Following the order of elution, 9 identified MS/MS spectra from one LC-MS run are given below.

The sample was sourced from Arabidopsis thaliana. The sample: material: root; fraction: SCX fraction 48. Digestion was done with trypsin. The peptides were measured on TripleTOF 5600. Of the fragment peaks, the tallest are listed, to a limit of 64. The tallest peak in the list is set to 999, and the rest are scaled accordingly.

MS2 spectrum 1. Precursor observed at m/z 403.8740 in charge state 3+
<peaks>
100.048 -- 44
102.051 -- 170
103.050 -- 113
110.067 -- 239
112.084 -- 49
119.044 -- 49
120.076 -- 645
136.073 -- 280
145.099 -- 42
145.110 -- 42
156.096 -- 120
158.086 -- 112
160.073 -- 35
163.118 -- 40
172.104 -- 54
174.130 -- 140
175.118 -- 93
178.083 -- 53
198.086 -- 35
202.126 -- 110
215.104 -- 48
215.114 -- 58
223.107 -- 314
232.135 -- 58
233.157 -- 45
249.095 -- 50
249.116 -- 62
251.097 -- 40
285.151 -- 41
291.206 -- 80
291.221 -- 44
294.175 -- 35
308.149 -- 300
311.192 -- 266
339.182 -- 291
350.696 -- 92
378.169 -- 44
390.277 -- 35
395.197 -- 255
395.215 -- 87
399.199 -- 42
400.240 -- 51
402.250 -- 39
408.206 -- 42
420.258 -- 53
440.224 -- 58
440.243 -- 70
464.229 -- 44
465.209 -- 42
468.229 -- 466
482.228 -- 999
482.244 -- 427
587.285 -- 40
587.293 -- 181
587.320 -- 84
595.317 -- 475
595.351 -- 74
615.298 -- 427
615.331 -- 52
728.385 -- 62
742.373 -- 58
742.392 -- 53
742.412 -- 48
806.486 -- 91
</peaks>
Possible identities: {"[iTRAQ4plex]-GHEFISYGR": 0.99}
Precursor mass error: -4.8 ppm
Backbone bonds with an ion: 8 of 8
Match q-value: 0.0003
Neutral mass: 1208.600 Da
Peak assignments:
  482.23 y4
  595.32 y5
  468.23 b3
  615.30 b4
  308.15 b4++
  339.18 b2
  136.07 immonium Y
  311.19 a2
  395.20 y3
  202.13 b1
  175.12 y1
  440.24 a3
  728.39 b5
  215.11 y2-NH3
  232.14 y2
  742.39 y6
  464.23 y4-H2O
  378.17 y3-NH3
  145.11 whole tag
  465.21 y4-NH3
  399.20 b6-H2O++
  408.21 b6++

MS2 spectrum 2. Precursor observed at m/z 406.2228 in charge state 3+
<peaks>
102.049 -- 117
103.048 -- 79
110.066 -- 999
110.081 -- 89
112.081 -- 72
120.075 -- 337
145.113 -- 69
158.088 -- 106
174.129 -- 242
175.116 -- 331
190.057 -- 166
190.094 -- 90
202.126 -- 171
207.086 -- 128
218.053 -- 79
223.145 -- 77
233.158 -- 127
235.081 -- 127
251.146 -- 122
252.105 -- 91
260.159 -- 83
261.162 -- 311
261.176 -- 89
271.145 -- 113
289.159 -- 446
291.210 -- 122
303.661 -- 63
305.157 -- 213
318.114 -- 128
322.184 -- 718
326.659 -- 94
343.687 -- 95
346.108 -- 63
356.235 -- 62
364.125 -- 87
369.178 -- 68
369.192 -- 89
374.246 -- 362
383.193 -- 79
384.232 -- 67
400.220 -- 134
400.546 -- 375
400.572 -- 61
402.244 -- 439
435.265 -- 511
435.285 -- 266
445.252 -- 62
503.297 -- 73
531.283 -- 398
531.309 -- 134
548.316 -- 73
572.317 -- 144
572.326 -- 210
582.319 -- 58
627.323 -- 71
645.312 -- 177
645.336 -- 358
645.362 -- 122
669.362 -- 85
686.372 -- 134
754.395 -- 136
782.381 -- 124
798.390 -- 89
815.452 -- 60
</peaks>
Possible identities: {"[iTRAQ4plex]-GSLENHLFR": 0.99}
Precursor mass error: -1.3 ppm
Backbone bonds with an ion: 8 of 8
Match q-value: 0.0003
Neutral mass: 1215.647 Da
Peak assignments:
  322.18 y2
  435.27 y3
  289.16 b2
  402.24 b3
  531.28 b4
  400.55 precursor-NH3+++
  374.25 a3
  645.34 b5
  175.12 y1
  261.16 a2
  305.16 y2-NH3
  572.33 y4
  202.13 b1
  686.37 y5
  400.22 precursor-H2O+++
  782.38 b6
  251.15 internal HL
  271.15 b2-H2O
  158.09 y1-NH3
  343.69 y5++
  252.11 internal NH
  798.39 y6-NH3
  627.32 b5-H2O
  384.23 b3-H2O

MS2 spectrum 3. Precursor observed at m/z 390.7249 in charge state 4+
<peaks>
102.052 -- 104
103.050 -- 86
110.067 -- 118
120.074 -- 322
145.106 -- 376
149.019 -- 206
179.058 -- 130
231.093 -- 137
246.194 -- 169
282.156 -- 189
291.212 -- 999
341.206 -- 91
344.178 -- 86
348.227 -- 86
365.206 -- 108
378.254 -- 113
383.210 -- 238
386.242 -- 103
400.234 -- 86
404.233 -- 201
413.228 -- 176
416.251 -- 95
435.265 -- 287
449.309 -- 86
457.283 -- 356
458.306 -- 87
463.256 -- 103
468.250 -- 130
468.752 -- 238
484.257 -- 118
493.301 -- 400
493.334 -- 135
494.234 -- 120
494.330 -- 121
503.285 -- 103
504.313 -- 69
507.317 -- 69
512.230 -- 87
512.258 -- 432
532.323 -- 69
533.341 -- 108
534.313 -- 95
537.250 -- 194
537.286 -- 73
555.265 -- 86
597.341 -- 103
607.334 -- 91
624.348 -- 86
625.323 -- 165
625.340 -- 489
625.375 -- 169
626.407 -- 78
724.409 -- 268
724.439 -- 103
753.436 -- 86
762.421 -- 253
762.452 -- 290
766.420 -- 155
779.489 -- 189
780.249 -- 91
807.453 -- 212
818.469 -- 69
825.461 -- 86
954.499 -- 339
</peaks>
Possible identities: {"[iTRAQ4plex]-HTELVTELTTK[iTRAQ4plex]": 0.99}
Precursor mass error: -6.7 ppm
Backbone bonds with an ion: 8 of 10
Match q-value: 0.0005
Neutral mass: 1558.870 Da
Peak assignments:
  291.21 y1
  625.34 b4
  512.26 b3
  493.30 y3
  954.50 b7
  724.41 b5
  383.21 b2
  468.75 b7-H2O++
  807.45 b6-H2O
  404.23 b6-H2O++
  413.23 b6++
  484.26 a3
  365.21 b2-H2O
  597.34 a4
  607.33 b4-H2O
  344.18 internal TEL
  825.46 b6
  818.47 y6-H2O

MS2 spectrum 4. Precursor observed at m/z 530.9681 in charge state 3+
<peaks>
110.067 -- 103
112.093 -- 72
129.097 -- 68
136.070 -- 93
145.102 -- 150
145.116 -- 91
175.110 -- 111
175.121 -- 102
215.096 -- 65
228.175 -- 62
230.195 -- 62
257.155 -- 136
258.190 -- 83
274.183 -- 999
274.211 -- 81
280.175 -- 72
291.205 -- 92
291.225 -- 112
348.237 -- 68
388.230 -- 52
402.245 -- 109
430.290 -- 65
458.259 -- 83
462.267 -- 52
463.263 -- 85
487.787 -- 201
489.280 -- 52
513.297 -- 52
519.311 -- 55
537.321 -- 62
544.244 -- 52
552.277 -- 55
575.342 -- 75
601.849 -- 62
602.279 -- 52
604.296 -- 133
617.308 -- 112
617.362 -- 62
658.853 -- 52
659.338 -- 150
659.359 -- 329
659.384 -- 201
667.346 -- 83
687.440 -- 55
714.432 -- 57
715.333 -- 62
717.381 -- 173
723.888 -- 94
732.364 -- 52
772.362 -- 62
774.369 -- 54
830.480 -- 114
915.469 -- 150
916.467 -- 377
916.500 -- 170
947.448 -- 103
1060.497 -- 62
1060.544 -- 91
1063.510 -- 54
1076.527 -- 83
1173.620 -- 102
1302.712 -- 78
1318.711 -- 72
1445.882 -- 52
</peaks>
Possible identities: {"[iTRAQ4plex]-LISK[iTRAQ4plex]EDVEDVR": 0.99}
Precursor mass error: -2.7 ppm
Backbone bonds with an ion: 7 of 10
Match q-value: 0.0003
Neutral mass: 1589.882 Da
Peak assignments:
  274.18 y2
  659.36 b9++
  487.79 b6++
  257.16 y2-NH3
  604.30 internal SK[iTRAQ4plex]ED
  617.31 y5
  175.12 y1
  258.19 b1
  667.35 y10++
  230.20 a1
  537.32 b7++
  601.85 b8++
  715.33 y6-NH3
  732.36 y6
  658.85 y10-NH3++

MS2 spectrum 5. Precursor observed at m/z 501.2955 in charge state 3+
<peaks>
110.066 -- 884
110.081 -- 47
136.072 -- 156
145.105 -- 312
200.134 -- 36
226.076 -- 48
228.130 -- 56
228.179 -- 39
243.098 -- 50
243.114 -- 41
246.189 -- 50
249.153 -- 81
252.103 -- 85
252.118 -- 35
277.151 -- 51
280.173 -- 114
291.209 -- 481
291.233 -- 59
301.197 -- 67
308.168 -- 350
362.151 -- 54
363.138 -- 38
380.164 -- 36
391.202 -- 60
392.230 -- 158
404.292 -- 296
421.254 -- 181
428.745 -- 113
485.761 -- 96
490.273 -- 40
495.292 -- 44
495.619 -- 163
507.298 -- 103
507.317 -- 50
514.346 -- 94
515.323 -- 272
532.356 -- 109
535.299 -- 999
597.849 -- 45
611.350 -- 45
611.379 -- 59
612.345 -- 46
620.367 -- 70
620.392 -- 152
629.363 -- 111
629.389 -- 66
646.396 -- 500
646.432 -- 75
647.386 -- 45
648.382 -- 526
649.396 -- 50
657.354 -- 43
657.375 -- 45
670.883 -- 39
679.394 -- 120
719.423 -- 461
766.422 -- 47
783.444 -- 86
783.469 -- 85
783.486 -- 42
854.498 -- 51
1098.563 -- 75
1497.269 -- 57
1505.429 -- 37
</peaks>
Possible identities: {"[iTRAQ4plex]-YLNLAHNQLK[iTRAQ4plex]": 0.99}
Precursor mass error: -0.6 ppm
Backbone bonds with an ion: 9 of 9
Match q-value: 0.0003
Neutral mass: 1500.865 Da
Peak assignments:
  535.30 b3
  648.38 b4
  646.40 y4
  291.21 y1
  719.42 b5
  308.17 b1
  404.29 y2
  515.32 y3-NH3
  421.25 b2
  495.62 precursor-NH3+++
  392.23 y5++
  280.17 a1
  428.75 b6++
  629.36 y4-NH3
  532.36 y3
  507.30 a3
  485.76 b7++
  514.35 y3-H2O
  783.47 y5
  1098.56 b8
  854.50 y6
  766.42 y5-NH3
  597.85 y9++
  495.29 precursor-H2O+++
  380.16 internal HNQ

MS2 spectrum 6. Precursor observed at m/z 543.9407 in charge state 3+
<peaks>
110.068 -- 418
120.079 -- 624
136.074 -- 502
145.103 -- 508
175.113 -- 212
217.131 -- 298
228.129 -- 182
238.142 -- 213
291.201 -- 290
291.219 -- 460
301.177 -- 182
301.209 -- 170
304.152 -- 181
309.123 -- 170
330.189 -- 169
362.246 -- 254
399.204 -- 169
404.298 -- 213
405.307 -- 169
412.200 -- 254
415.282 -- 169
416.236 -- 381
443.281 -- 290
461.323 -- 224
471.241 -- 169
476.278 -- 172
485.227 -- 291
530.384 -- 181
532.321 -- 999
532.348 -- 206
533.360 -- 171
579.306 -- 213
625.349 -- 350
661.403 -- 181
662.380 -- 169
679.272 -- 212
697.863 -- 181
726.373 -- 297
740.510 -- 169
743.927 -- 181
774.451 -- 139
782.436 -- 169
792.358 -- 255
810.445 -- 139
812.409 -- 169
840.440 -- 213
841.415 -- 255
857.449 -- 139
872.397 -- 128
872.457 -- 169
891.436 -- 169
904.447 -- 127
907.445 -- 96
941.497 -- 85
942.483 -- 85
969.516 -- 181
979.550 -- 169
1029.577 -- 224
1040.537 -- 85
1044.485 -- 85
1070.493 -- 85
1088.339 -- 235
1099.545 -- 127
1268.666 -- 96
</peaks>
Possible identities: {"[iTRAQ4plex]-RDYFNEEPFLR": 0.98}
Precursor mass error: -4.1 ppm
Backbone bonds with an ion: 5 of 10
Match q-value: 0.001
Neutral mass: 1628.800 Da
Peak assignments:
  532.32 y4
  120.08 immonium F
  136.07 immonium Y
  416.24 b2
  726.37 b4
  485.23 b6++
  301.21 b1
  399.20 b2-NH3
  904.45 y7

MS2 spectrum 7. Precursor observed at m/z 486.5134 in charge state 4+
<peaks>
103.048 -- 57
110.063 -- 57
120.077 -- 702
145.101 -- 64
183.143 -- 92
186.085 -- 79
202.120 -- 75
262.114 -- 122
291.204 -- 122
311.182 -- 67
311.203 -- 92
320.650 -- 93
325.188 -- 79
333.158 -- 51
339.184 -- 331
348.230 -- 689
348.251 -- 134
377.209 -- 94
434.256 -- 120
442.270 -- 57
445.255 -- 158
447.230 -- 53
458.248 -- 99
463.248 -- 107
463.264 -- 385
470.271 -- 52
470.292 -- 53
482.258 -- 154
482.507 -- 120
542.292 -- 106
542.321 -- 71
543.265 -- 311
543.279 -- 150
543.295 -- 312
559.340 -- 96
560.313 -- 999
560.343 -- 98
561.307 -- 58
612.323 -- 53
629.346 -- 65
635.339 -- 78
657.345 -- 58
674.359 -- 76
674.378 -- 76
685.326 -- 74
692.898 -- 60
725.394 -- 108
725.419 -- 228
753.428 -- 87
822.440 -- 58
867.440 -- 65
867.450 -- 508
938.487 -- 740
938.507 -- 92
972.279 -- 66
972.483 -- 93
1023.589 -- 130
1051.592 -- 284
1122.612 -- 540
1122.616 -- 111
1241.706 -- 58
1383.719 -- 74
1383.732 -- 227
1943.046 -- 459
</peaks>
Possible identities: {"[iTRAQ4plex]-GHFGPINALAFNPDGK[iTRAQ4plex]": 0.99}
Precursor mass error: -3.1 ppm
Backbone bonds with an ion: 11 of 15
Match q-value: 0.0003
Neutral mass: 1942.024 Da
Peak assignments:
  560.31 y4
  938.49 b8
  348.23 y2
  867.45 b7
  463.26 y3
  339.18 b2
  543.30 y4-NH3
  1051.59 b9
  725.42 a6
  1383.73 b12
  445.26 y3-H2O
  482.26 precursor-NH3++++
  543.28 b4
  1023.59 a9
  482.51 precursor-NH3++++ 13C
  1122.62 b10
  377.21 b6++
  753.43 b6
  186.09 internal NA
  325.19 internal PIN
  635.34 b11++
  674.36 y5
  657.35 y5-NH3

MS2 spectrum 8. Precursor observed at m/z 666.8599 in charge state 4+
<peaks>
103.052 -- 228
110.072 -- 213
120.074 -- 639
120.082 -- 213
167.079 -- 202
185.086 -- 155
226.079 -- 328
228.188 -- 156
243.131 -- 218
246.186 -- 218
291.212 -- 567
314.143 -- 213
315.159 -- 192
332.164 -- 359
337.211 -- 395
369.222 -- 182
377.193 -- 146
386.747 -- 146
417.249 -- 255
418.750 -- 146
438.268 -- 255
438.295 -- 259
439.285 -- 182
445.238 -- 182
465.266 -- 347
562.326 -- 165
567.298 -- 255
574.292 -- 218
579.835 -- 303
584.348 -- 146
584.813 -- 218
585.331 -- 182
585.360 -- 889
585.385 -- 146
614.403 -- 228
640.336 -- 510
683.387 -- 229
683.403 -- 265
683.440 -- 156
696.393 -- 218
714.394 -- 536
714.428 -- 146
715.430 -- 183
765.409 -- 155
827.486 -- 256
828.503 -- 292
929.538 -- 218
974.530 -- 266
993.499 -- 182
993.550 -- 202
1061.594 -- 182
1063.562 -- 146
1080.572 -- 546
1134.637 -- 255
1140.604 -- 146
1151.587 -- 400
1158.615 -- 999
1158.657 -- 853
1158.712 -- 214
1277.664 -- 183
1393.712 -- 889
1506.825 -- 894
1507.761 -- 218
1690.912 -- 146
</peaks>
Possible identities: {"[iTRAQ4plex]-K[iTRAQ4plex]M[Oxidation]NSVESAQNIPSFLEFFK[iTRAQ4plex]": 0.99}
Precursor mass error: +4.1 ppm
Backbone bonds with an ion: 12 of 18
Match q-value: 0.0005
Neutral mass: 2663.410 Da
Peak assignments:
  1158.62 y8
  585.36 y3
  1393.71 b10
  291.21 y1
  1080.57 b7
  714.39 y4
  640.34 b9++
  1151.59 b8
  332.16 internal PSF
  974.53 y6
  827.49 y5
  567.30 b8-H2O++
  574.29 internal PSFLE
  696.39 y4-H2O
  929.54 b6-CH4SO
  120.08 immonium F
  1061.59 y7
  765.41 b4
  1140.60 y8-H2O

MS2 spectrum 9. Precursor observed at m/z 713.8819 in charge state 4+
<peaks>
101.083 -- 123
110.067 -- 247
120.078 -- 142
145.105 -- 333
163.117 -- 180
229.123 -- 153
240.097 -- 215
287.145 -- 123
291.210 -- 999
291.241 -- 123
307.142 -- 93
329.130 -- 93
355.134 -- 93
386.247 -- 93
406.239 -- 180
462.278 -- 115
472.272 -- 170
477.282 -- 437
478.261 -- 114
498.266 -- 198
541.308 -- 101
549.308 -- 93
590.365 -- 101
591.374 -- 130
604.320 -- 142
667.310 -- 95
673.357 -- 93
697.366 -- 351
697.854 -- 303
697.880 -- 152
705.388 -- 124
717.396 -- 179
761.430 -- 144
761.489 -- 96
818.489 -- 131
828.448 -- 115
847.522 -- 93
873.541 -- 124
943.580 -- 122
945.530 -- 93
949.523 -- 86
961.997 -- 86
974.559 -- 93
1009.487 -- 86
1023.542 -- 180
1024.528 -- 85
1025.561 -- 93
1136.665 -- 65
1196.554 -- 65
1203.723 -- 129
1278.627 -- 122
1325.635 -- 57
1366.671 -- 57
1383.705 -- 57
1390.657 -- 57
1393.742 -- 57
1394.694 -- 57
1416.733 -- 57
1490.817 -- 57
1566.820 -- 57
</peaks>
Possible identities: {"[iTRAQ4plex]-K[iTRAQ4plex]ETNLC[Methylthio]LAADVGTAAELLDIADK[iTRAQ4plex]": 0.90}
Precursor mass error: -1.8 ppm
Backbone bonds with an ion: 9 of 22
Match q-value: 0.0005
Neutral mass: 2851.498 Da
Peak assignments:
  291.21 y1
  477.28 y3
  697.37 b10++
  406.24 y2
  761.43 b4
  604.32 b8++
  818.49 y6
  705.39 y5
  590.37 y4